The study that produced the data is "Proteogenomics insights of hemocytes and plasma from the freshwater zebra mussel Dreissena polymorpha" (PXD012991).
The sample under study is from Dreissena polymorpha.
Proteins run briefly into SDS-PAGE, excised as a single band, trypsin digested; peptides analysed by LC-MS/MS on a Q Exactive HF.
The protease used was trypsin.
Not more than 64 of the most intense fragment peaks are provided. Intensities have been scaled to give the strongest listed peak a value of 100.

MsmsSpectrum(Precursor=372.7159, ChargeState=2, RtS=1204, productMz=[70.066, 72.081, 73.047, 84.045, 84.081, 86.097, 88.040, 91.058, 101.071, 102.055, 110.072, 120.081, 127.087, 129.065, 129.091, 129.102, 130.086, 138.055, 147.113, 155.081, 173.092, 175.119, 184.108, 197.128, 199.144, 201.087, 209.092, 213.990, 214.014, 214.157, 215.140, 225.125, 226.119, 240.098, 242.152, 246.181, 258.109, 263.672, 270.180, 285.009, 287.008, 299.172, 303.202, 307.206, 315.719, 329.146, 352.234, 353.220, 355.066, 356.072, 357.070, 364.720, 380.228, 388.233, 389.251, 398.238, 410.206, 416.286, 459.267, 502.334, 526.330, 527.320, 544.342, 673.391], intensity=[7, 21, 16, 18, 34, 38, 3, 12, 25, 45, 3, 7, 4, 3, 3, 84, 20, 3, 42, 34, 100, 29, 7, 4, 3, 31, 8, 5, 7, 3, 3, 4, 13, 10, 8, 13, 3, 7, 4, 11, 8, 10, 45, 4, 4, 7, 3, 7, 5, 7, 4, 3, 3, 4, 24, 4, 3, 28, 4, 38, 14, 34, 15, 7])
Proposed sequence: AEQLGVK
Certainty: 0.99
Modifications: none
Molecular formula: C32H57N9O11
Share of listed intensity explained: 66%
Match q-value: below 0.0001
Neutral mass: 743.417 Da
Stretches of unproven order: none
Fragment assignments: 72.081 immonium V; 84.045 immonium E-H2O; 84.081 immonium K-NH3; 86.097 immonium L/I; 101.071 immonium Q; 102.055 immonium E; 129.102 y1-H2O; 130.086 y1-NH3; 147.113 y1; 173.092 a2; 201.087 b2; 214.157 internal QL-CO; 240.098 internal EQ-H2O; 242.152 internal QL; 246.181 y2; 258.109 internal EQ; 270.180 internal LGV; 299.172 internal QLG; 303.202 y3; 329.146 b3; 398.238 internal QLGV; 416.286 y4; 527.320 y5-NH3; 544.342 y5; 673.391 y6